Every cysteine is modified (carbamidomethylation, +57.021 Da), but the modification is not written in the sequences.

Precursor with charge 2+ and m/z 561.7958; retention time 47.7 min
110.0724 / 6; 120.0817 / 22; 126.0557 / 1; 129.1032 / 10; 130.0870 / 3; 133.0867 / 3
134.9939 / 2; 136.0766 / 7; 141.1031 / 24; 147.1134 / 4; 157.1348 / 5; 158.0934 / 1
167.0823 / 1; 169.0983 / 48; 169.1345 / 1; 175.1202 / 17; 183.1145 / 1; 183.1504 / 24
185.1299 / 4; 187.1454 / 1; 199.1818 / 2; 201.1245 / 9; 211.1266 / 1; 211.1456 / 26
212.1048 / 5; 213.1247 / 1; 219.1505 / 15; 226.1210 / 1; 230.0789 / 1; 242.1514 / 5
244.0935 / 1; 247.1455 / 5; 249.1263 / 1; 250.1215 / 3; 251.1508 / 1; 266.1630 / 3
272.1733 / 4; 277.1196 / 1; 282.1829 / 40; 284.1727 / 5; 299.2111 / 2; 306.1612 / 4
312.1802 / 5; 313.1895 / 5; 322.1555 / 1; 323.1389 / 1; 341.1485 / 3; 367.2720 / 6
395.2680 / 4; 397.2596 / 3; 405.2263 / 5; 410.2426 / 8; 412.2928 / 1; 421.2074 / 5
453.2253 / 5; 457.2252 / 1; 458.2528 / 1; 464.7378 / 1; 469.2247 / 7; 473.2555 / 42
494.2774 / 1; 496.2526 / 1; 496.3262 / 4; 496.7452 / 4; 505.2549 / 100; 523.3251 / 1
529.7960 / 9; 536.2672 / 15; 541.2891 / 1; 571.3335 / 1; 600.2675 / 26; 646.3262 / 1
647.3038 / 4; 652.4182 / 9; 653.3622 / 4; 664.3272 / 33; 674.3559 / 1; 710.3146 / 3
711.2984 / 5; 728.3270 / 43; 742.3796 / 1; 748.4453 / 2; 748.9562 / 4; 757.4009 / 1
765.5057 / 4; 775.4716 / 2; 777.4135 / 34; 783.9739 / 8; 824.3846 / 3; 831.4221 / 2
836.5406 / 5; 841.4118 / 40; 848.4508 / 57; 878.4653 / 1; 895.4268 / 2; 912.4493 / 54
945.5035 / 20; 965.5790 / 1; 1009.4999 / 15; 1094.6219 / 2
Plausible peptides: {"LPALQMFM[Oxidation]R": "65%", "LPALQM[Oxidation]FMR": "35%"}
Protein match: 55 kDa erythrocyte membrane protein (MPP1, Q00013)
Organism: Homo sapiens
Neutral mass: 1121.577 Da
Marked peaks for the first candidate: imm F (120.08); int(PA-CO) (141.10); int(AL-CO) (157.13); y1-NH3 (158.09); int(PA) (169.10); y1 (175.12); a2 (183.15); int(AL) (185.13); b2 (211.15); int(LQ) (242.15); b3 (282.18); int(ALQ) (313.19); y2 (322.16); a4 (367.27); b4 (395.27); y3-CH4SO (405.23); int(PALQ) (410.24); y6++ (421.21); y3 (469.22); y8-CH4SO++ (473.26); y8-NH3++ (496.75); y8++ (505.25); b5 (523.33); prec-CH4SO++ (529.80); y4-CH4SO (536.27); y4 (600.27); y5-CH4SO (664.33); y5-NH3 (711.30); y5 (728.33); y6-CH4SO (777.41); y6-NH3 (824.38); y6 (841.41); y7-CH4SO (848.45); y7-NH3 (895.43); y7 (912.45); y8-CH4SO (945.50); y8 (1009.50)

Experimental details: Organism: Homo sapiens. For digestion, trypsin was used. Tandem mass spectra were obtained by HCD.